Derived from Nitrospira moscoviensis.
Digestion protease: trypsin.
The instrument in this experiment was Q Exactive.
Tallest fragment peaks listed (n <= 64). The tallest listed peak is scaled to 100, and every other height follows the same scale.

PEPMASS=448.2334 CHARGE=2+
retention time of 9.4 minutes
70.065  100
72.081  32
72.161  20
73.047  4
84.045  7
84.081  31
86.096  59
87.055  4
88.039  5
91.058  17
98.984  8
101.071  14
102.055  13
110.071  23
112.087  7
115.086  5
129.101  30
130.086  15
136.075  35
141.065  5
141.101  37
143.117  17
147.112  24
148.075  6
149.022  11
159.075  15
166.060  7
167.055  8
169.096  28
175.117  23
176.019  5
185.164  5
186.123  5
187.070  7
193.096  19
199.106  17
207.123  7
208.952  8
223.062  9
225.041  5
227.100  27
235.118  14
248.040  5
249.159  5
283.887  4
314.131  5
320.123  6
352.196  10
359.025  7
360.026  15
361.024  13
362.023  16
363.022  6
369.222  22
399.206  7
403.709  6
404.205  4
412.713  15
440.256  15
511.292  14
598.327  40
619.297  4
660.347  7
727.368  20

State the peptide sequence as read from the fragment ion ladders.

Precursor m/z 448.2334 at 2+ works out to 894.452 Da neutral mass.

y-ion series, C-terminus onward, starting at 19.018 (water plus a proton):
y1 175.117: +156.099 = R
y3 369.222: +194.105 = tentatively P + P
y4 440.256: +71.034 = A
y5 511.292: +71.036 = A
y6 598.327: +87.035 = S
y7 727.368: +129.041 = E
Delta (MH+ - last y): 168.09 = tentatively A + P, order unknown

Partial sequence: [168.09]ESAA[194.105]R.

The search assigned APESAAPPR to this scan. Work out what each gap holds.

Gap 168.09 -> AP (168.090)
Gap 194.105 -> PP (194.106)
Peptide mass: 894.456 Da (calculated).

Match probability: 0.99
Assigned peaks: 175.117 = y1, 369.222 = y3, 440.256 = y4, 511.292 = y5, 598.327 = y6, 727.368 = y7, 412.713 = y8(2+), 169.096 = b2, 352.196 = y3-NH3, 403.709 = y8-H2O(2+), 141.101 = a2, 314.131 = int(PES), 70.065 = Imm-P, 84.045 = Imm-E-H2O, 102.055 = Imm-E, 112.087 = Imm-R-NH3